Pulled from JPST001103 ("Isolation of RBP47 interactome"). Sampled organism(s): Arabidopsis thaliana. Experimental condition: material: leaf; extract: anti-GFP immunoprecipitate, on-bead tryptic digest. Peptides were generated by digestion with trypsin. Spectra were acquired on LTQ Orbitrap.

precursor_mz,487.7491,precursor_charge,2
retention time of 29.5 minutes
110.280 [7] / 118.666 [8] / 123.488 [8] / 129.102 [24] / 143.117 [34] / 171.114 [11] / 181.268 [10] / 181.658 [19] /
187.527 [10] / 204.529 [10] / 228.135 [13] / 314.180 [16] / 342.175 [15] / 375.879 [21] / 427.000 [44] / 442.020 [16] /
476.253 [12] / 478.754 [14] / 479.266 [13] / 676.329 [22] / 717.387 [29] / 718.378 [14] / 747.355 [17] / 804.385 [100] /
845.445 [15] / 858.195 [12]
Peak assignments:
* 476.253 = y4
* 676.329 = y6
* 747.355 = y7
* 804.385 = y8
* 171.114 = b2
* 228.135 = b3
* 143.117 = a2
First choice: AVGAAETEAR
Estimated confidence: good
Chemical formula: C39H67N13O16; Calculated mass: 973.4829 Da; Matched intensity: 41%; Measured neutral mass: 973.484 Da; Order not fixed by the main ion series: A1-V2, A5-E6, T7-R10